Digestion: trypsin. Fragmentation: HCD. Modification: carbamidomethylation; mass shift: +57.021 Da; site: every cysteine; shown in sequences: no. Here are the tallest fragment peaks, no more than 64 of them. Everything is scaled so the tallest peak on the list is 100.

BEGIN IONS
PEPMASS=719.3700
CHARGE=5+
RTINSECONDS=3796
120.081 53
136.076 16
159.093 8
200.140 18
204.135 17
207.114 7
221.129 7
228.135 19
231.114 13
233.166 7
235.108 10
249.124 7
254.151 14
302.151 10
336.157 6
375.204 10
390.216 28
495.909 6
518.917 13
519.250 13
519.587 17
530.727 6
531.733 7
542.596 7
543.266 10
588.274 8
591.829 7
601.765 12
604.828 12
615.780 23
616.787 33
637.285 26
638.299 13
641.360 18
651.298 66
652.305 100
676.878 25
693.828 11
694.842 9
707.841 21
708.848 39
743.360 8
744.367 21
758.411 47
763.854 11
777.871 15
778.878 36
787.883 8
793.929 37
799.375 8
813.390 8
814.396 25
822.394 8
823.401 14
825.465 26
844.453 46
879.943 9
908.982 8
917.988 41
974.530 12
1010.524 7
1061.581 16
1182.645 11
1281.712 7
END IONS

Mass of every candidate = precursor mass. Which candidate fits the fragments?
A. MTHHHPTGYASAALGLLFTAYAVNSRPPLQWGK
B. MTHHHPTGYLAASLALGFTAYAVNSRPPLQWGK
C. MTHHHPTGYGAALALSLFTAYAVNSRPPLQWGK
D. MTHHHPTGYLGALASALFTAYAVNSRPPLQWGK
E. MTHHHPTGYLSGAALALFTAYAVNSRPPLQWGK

(D)
b and y ions that find a matching peak: 16 for A, 15 for B, 16 for C, 22 for D and 18 for E.

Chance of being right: 90%
What each peak is: 204.135: y2; 390.216: y3; 825.465: y7; 1182.645: y10; 591.829: y10(2+); 1281.712: y11; 641.360: y11(2+); 676.878: y12(2+); 758.411: y13(2+); 793.929: y14(2+); 844.453: y15(2+); 917.988: y16(2+); 974.530: y17(2+); 531.733: b9(2+); 588.274: b10(2+); 616.787: b11(2+); 652.305: b12(2+); 708.848: b13(2+); 744.367: b14(2+); 787.883: b15(2+); 823.401: b16(2+); 879.943: b17(2+); 908.982: y16-18(2+); 778.878: b15-18(2+); 814.396: b16-18(2+); 207.114: internal AY-28; 221.129: internal FT-28; 231.114: internal FT-18; 235.108: internal AY; 249.124: internal FT; 336.157: internal TAY; 120.081: F immonium; 136.076: Y immonium; 159.093: W immonium